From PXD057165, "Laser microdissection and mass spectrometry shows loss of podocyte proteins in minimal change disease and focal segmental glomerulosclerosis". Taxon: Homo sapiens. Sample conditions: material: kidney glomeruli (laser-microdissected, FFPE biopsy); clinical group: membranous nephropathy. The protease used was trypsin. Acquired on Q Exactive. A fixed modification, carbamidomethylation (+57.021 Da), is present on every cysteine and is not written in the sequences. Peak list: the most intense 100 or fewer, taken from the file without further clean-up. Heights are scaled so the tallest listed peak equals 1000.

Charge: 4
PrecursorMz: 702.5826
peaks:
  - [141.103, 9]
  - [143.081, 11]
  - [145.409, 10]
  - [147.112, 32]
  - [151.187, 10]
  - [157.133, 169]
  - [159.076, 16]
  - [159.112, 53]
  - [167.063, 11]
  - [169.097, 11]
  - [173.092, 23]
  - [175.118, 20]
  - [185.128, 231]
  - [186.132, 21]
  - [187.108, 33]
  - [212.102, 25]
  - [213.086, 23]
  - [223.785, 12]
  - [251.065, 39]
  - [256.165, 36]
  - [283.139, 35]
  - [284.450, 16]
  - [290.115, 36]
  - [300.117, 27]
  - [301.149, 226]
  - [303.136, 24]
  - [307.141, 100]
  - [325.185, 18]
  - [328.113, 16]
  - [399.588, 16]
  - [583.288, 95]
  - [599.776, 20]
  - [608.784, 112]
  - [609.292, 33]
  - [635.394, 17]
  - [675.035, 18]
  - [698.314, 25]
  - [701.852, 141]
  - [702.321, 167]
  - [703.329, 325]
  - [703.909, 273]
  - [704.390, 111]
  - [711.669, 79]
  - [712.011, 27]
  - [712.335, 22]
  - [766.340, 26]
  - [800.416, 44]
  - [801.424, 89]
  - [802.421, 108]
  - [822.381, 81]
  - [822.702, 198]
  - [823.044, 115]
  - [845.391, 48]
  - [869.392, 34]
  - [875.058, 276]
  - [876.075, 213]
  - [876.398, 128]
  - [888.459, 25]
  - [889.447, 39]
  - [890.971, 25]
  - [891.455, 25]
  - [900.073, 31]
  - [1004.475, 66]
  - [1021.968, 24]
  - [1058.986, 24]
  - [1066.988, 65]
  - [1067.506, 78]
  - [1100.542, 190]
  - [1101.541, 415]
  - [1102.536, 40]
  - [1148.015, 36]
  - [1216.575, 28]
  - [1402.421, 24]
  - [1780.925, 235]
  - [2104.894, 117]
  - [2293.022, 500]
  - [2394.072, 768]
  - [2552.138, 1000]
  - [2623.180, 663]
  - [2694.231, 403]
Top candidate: IAASATCGEEAPARGSPRPTEDLYCK (prob. 90%)
Mods: only the fixed ones
Elemental formula: C116H187N35O42S2
Matched intensity: 55%
Cleavages seen: 11 of 25
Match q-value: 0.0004
Protein: Laminin subunit alpha-5 (LAMA5, O15230)
Location: 58-83
Protein's organism: Homo sapiens
Neutral mass: 2806.301 Da
Peak assignments: 141.103 int AP-CO, 143.081 int AA, 147.112 y1+, 157.133 a2+, 159.076 int AS, 169.097 int AP, 173.092 int AT, 185.128 b2+, 186.132 b2+ iso1, 256.165 b3+, 290.115 y2-NH3+, 301.149 int AASA, 307.141 y2+, 325.185 b4-H2O+, 583.288 y4+, 698.314 y5+, 711.669 y19+++, 822.381 y22+++, 875.058 y24+++, 1066.988 y19++, 2293.022 y20+, 2394.072 y21+, 2552.138 y23+, 2623.180 y24+, 2694.231 y25+